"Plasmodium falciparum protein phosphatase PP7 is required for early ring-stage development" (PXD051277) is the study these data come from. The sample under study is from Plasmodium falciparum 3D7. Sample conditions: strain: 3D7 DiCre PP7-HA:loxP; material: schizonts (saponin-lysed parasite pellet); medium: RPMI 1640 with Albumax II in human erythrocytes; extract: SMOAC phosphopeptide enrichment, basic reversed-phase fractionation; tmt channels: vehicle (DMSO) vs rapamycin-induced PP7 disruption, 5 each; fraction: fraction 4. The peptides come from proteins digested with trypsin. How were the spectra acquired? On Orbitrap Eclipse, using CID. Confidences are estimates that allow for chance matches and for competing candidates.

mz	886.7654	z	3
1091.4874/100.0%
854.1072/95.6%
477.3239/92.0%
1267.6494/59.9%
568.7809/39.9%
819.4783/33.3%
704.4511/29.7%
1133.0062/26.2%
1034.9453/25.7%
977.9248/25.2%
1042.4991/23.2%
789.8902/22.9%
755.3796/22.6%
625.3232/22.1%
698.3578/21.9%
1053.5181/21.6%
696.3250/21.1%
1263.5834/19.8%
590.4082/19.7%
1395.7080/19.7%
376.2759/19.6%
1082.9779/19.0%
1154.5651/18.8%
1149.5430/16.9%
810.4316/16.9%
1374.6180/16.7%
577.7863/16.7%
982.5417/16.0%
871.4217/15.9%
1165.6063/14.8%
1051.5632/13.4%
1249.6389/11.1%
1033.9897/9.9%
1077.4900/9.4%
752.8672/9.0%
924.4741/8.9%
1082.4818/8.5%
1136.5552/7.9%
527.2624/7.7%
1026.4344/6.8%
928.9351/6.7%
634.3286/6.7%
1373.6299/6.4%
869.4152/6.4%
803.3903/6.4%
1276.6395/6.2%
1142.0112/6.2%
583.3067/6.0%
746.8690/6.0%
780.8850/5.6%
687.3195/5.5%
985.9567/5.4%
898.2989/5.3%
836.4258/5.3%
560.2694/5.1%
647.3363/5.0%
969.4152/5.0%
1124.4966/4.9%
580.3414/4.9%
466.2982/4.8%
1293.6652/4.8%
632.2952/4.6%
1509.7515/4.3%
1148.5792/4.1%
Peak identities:
y1 376.2759
y2 477.3239
y3 590.4082
y4 704.4511
y5 819.4783
y6 982.5417
y7 1149.5430
y8 1263.5834
y8++ 632.2952
y9++ 696.3250
y10++ 752.8672
y11++ 803.3903
b2 466.2982
b3 580.3414
b5 810.4316
b6 924.4741
b7 1053.5181
b7++ 527.2624
b8 1154.5651
b8++ 577.7863
b9 1267.6494
b9++ 634.3286
b10 1395.7080
b10++ 698.3578
b11 1509.7515
b11++ 755.3796
b14++ 977.9248
b15++ 1034.9453
b16++ 1091.4874
b17++ 1142.0112
y7-H3PO4 1051.5632
y8-H3PO4 1165.6063
y8-H3PO4++ 583.3067
y9-H3PO4 1293.6652
y9-H2O 1373.6299
y9-NH3 1374.6180
y9-H3PO4++ 647.3363
y9-H2O++ 687.3195
b8-H2O 1136.5552
b8-H2O++ 568.7809
b9-H2O 1249.6389
b9-H2O++ 625.3232
b11-NH3++ 746.8690
b12-H3PO4++ 789.8902
b13-H3PO4++ 871.4217
b14-H3PO4++ 928.9351
b14-NH3++ 969.4152
b15-H3PO4++ 985.9567
b15-NH3++ 1026.4344
b16-H3PO4++ 1042.4991
b16-H2O++ 1082.4818
b16-NH3++ 1082.9779
b17-H2O++ 1133.0062
precursor-H3PO4+++ 854.1072
Peptide call: [+229.1629]-HVNTENETIQNS[+79.9663]YDNITK[+229.1629]
Match probability: 0.99
PTMs: a TMT 6/10/11-plex tag on the N-terminus, phosphorylation on S12 and a TMT 6/10/11-plex tag on K18 | Error: +0.1 ppm | Explained intensity: 95% | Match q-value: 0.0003 | Observed mass: 2657.274 Da | Stretches of unproven order: H1-V2, T4-E5